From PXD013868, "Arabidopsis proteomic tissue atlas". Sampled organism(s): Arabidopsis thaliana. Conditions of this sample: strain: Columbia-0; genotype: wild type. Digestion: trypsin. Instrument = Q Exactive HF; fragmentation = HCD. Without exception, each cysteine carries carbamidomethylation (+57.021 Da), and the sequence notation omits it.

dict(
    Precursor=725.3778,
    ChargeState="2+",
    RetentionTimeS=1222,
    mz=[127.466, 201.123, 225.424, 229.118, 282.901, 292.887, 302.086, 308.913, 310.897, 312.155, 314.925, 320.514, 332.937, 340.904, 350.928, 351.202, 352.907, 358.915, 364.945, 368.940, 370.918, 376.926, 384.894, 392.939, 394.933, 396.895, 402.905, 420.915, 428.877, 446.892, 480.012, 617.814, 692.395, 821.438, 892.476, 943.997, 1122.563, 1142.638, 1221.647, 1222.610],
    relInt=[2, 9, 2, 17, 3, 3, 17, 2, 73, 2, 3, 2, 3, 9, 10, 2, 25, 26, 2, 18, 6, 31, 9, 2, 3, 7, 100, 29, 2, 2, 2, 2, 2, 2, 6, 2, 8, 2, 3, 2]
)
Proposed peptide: VEVTEAEVELGFK - high
Monoisotopic mass: 1448.7399 Da | Precursor error: +0.8 ppm | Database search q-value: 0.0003
Identified fragments: 351.202 y3+; 692.395 y6+; 821.438 y7+; 892.476 y8+; 1122.563 y10+; 229.118 b2+; 201.123 a2+